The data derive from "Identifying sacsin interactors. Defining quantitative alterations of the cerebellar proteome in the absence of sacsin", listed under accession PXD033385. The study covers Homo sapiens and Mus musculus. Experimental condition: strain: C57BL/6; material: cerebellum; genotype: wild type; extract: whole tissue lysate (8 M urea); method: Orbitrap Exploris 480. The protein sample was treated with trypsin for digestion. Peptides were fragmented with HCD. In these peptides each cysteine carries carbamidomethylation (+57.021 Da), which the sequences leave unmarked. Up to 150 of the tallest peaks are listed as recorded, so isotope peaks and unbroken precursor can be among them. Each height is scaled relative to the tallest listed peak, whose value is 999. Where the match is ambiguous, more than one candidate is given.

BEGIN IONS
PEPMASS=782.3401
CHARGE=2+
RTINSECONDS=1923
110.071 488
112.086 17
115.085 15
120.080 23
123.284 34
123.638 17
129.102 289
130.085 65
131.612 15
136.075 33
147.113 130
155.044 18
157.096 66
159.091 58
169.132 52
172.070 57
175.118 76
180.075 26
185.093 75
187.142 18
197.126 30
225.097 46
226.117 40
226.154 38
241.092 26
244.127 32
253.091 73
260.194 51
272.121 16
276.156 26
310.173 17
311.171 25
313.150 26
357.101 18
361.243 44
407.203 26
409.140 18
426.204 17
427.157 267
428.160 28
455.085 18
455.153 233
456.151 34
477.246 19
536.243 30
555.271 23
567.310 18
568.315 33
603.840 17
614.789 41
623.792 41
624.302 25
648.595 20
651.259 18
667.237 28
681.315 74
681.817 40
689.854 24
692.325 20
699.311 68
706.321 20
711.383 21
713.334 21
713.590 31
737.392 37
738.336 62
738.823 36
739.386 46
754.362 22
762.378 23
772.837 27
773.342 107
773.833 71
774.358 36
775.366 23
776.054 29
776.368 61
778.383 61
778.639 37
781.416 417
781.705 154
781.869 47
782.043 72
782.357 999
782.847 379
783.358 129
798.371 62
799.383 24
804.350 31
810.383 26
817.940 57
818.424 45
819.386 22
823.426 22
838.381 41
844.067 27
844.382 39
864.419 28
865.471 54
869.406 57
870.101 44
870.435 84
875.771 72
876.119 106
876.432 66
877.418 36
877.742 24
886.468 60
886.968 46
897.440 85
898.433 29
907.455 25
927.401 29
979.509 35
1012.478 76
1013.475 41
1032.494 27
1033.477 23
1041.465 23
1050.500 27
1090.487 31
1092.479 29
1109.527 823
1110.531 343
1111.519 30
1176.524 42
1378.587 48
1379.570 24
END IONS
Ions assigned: 175.118 y1 +R, 407.203 y3 +TM, 536.243 y4 +E, 699.311 y5 +Y, 798.371 y6 +V, 897.440 y7 +V, 1012.478 y8 +D, 1109.527 y9 +P, 555.271 y9^2, 623.792 y10^2 +H, 681.315 y11^2 +D, 738.823 y12^2 +D, 455.153 b4, 667.237 b6 +PD, 1092.479 y9-NH3, 614.789 y10-H2O^2, 427.157 a4, 773.342 precursor-H2O^2, 773.833 precursor-NH3^2, 110.071 immonium H, 112.086 immonium R-NH3, 136.075 immonium Y, 428.160 a4 13C, 456.151 b4 13C, 681.817 y11^2 13C, 1013.475 y8 13C, 1110.531 y9 13C
Best candidate: SDDHPDVVYETMR
Confidence: 99%
Elemental formula: C65H98N18O25S | Monoisotopic mass: 1562.6671 Da | Share of listed intensity explained: 35% | Cleavages seen: 11 of 12 | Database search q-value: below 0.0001 | Neutral mass: 1562.666 Da | Residues the ladder does not order: T11-M12